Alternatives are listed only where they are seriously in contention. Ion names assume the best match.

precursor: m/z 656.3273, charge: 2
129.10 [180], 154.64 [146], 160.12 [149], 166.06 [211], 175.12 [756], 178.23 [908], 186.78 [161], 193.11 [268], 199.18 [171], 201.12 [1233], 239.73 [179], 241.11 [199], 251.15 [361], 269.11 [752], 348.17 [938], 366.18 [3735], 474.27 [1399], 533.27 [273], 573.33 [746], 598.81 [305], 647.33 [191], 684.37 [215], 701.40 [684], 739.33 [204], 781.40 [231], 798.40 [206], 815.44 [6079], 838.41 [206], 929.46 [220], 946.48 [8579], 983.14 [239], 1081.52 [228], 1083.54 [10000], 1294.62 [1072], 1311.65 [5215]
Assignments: {"175.12": "y1", "474.27": "y4", "573.33": "y5", "701.40": "y6", "815.44": "y7", "946.48": "y8", "1083.54": "y9", "598.81": "y10 2+", "366.18": "b3", "739.33": "b6", "684.37": "y6-NH3", "929.46": "y8-NH3", "533.27": "y9-H2O 2+", "348.17": "b3-H2O", "201.12": "a2", "1311.65": "precursor", "241.11": "int(HM-CO)", "251.15": "int(IH)", "269.11": "int(HM)"}
ID: DIHMNQVGLER (99%)
Modified residues: none | Molecular formula: C54H90N18O18S | Error: -0.1 ppm | Intensity explained: 90%

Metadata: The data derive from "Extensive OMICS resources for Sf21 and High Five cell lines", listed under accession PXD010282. The study's record names Spodoptera frugiperda and Trichoplusia ni. Recorded for this sample: strain: High Five; material: cells; extract: tryptic peptides, high pH reversed-phase prefractionated; method: MaxQuant Andromeda peak list, HCD FTMS. enzyme=trypsin. Fragment peaks have been charge-reduced to 1+ wherever their charge could be determined.